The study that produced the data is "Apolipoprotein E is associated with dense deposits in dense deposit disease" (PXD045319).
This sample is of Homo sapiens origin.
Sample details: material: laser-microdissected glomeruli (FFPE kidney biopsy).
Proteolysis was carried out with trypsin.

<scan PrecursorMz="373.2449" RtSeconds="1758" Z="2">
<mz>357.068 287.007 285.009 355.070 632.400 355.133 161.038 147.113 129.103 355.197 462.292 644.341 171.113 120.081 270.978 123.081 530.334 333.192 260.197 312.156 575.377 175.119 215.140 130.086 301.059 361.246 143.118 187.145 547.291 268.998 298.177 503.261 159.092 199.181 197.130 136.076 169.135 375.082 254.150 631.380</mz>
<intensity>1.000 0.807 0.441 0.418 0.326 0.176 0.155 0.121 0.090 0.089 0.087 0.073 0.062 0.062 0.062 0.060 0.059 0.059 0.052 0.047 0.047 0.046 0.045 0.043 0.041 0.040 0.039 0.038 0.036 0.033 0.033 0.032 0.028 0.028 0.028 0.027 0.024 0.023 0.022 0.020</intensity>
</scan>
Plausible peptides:
* LGITTIK, probability 99%
Mass error: +0.9 ppm
Intensity explained: 18%
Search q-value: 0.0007
Taxon: Homo sapiens
Residues whose order the peaks leave open: none
What each peak is: 129.103 [y1-H2O], 130.086 [y1-NH3], 143.118 [a2], 147.113 [y1], 171.113 [b2], 260.197 [y2], 361.246 [y3], 462.292 [y4], 575.377 [y5], 632.400 [y6]